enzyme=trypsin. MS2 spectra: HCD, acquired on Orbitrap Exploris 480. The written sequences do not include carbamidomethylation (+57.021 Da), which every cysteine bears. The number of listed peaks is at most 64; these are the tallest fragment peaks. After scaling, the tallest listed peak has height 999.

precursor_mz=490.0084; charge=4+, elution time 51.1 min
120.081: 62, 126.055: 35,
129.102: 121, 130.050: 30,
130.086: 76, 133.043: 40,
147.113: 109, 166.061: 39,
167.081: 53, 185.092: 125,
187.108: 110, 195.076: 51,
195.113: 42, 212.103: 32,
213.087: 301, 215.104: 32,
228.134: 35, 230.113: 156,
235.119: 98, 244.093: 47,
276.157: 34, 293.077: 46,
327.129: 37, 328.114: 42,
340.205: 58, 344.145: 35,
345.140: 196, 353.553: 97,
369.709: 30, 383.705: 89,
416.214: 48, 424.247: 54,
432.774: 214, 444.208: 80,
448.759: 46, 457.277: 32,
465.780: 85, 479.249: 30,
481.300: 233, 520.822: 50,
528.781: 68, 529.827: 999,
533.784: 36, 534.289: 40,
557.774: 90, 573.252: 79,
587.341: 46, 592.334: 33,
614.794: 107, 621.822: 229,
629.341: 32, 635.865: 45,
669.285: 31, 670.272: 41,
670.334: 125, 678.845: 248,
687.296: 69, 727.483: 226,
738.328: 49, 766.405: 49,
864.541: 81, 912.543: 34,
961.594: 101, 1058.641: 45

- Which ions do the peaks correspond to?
  - y1-H2O, 129.102
- y1-NH3, 130.086
- y1, 147.113
- int DV-CO, 187.108
- int PP, 195.113
- b2-H2O, 212.103
- b2-NH3, 213.087
- int DV, 215.104
- b2, 230.113
- int PH, 235.119
- int QD, 244.093
- b3-H2O, 327.129
- b3-NH3, 328.114
- int DVE, 344.145
- b3, 345.140
- y9^3, 353.553
- a4, 416.214
- y11^3, 424.247
- y7^2, 432.774
- b4, 444.208
- y8^2, 481.300
- y9-H2O^2, 520.822
- y9^2, 529.827
- b5, 573.252
- y10^2, 587.341
- y11^2, 635.865
- b6-H2O, 669.285
- b6-NH3, 670.272
- b6, 687.296
- y6, 727.483
- y7, 864.541
- y8, 961.594
- y9, 1058.641

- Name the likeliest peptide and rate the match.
  TQDVENPDPPHPRITIK (confidence 99%)

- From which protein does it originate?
  PHD finger protein 14 isoform X1 (LOC113500783, A0A7E5WAL0), residues 851 to 867.